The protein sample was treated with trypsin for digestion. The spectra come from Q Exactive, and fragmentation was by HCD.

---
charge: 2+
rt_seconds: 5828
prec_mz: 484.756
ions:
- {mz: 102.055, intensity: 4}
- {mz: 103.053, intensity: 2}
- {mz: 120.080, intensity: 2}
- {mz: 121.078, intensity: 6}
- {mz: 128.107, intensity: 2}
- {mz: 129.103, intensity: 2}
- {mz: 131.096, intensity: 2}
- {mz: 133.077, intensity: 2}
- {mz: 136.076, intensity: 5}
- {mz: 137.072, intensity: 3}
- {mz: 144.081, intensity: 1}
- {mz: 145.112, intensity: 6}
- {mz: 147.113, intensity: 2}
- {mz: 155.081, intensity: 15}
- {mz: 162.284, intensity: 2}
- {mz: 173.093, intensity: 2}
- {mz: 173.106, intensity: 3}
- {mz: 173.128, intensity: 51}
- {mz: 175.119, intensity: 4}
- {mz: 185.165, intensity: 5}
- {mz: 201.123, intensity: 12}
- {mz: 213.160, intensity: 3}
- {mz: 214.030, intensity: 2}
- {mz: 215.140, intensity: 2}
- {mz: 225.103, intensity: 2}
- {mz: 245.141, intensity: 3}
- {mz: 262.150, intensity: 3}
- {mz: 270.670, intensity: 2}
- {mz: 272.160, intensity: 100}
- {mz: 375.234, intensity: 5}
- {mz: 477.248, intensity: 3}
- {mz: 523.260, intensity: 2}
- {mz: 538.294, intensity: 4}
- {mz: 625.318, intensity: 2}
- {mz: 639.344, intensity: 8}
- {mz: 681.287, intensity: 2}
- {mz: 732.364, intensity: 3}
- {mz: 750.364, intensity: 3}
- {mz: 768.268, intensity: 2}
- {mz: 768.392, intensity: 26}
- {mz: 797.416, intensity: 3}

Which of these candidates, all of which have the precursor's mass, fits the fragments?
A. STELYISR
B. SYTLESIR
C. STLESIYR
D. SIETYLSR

SIETYLSR, listed as D.

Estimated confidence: 0.99
Peak annotations: 102.055 immonium E, 136.076 immonium Y, 173.128 a2, 175.119 y1, 201.123 b2, 262.150 y2, 375.234 y3, 538.294 y4, 639.344 y5, 750.364 y6-H2O, 768.392 y6